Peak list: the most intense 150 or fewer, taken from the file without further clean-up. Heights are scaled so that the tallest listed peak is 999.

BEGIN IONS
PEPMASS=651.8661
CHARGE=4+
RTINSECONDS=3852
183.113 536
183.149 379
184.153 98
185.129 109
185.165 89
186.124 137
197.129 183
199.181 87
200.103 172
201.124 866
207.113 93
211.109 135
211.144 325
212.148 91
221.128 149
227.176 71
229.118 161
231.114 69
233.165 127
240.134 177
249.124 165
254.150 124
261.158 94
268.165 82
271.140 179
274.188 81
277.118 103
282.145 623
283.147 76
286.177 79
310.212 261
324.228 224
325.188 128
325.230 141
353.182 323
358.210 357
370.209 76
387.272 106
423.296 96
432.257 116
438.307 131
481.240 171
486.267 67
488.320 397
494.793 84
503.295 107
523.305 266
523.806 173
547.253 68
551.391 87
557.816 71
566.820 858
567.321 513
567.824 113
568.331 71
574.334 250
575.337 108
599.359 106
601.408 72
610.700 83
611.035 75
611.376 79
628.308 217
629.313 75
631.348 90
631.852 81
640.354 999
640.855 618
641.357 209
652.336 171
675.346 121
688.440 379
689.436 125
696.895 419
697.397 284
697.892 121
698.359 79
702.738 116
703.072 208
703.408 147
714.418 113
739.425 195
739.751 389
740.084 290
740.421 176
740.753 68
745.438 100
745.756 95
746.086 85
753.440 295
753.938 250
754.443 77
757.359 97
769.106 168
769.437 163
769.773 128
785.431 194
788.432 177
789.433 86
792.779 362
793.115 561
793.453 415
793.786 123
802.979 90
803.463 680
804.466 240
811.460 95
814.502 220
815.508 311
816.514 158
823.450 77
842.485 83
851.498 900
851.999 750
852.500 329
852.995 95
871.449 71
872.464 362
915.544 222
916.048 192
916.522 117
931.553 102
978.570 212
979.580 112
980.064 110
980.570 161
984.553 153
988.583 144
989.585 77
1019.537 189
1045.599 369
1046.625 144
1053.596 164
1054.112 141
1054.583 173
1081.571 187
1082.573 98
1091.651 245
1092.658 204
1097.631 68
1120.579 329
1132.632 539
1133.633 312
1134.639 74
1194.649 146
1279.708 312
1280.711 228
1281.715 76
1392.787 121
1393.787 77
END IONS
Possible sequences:
- EVAAQFEKPVLLFSGGKDSITLVR	99%
Mods: none; Formula: C119H194N30O35; Bonds covered: 20 of 23; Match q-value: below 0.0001; Neutral mass: 2603.435 Da; Stretches of unproven order: E1-V2, A4-Q5, V23-R24
Annotated peaks: y(12)++ = 640.35, y(16)++ = 851.50, a(2)+ = 201.12, y(11)++ = 566.82, y(16)++ isotope = 852.00, y(7)+ = 803.46, b(3)-H2O+ = 282.15, y(12)++ isotope = 640.86, y(22)+++ isotope = 793.12, y(11)+ = 1132.63, y(11)++ isotope = 567.32, y(13)++ = 696.90, y(22)+++ 2nd isotope = 793.45, y(4)+ = 488.32, y(6)+ = 688.44, y(10)+ = 1045.60, y(22)+++ = 792.78, y(16)++ 2nd isotope = 852.50, b(4)-H2O+ = 353.18, y(12)+ = 1279.71, y(11)+ isotope = 1133.63, y(14)++ = 753.44, y(13)++ isotope = 697.40, y(10)++ = 523.31, internal PVL = 310.21, y(14)++ isotope = 753.94, y(7)+ isotope = 804.47, y(12)+ isotope = 1280.71, y(17)++ = 915.54, b(6)-H2O+ = 628.31, y(12)++ 2nd isotope = 641.36, y(19)+++ isotope = 703.07, y(17)++ isotope = 916.05, b(10)-H2O+ = 1081.57, internal PV = 197.13, internal AAQ = 271.14, y(10)++ isotope = 523.81, internal AQ = 200.10, b(5)-H2O+ = 481.24, y(21)+++ = 769.11, internal FE-CO = 249.12, y(19)++ = 1053.60, y(21)+++ isotope = 769.44, y(18)++ isotope = 980.57, b(2)+ = 229.12, y(19)+++ 2nd isotope = 703.41, b(11)-H2O+ = 1194.65, y(9)+ = 988.58, internal GK = 186.12, b(2)-H2O+ = 211.11, internal KPVL = 438.31, y(21)+++ 2nd isotope = 769.77, y(22)+++ 3rd isotope = 793.79, y(13)+ = 1392.79, y(19)+++ = 702.74, y(11)++ 2nd isotope = 567.82, y(18)++ = 980.06, y(3)+ = 387.27, internal FE = 277.12, y(8)+ = 931.55, b(10)-H2O+ isotope = 1082.57, b(7)-H2O+ = 757.36, internal PVLL = 423.30, y(16)++ 3rd isotope = 853.00, y(15)++ = 802.98, y(12)-H2O++ = 631.35, internal LL-CO = 199.18, y(9)++ = 494.79, y(16)-H2O++ = 842.49, y(17)+++ = 610.70, y(2)+ = 274.19, y(12)-H2O++ isotope = 631.85, y(9)+ isotope = 989.59, y(14)++ 2nd isotope = 754.44, y(13)+ isotope = 1393.79, internal VAAQ = 370.21, b(3)-H2O+ isotope = 283.15, y(12)+ 2nd isotope = 1281.72, b(6)-H2O+ isotope = 629.31, y(17)+++ isotope = 611.04, y(11)+ 2nd isotope = 1134.64, y(5)+ = 601.41, y(11)++ 3rd isotope = 568.33, internal LL = 227.18, y(11)-H2O++ = 557.82
Apparently also in the isolation window: ALTFSWLQPNK, charge 2, m/z 652.85; its peaks: b(2)+ = 185.13, y(2)+ = 261.16, b(3)+ = 286.18, y(3)+ = 358.21, y(4)+ = 486.27, y(6)+ = 785.43, y(7)+ = 872.46, y(8)+ = 1019.54, y(9)+ = 1120.58

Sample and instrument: Species: Maribacter sp. MAR_2009_72. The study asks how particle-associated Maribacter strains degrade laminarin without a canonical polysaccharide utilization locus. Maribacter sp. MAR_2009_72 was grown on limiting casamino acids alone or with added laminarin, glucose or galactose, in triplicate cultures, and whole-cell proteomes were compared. Recorded for this sample: strain: MAR_2009_72 (DSM 29384); material: cells; medium: HaHa_100V with 0.3 g/L casamino acids; treatment: galactose; dose: 2 g/L; time: harvest at OD600 0.25. Protease: trypsin. Spectra were recorded on Q Exactive HF using HCD fragmentation.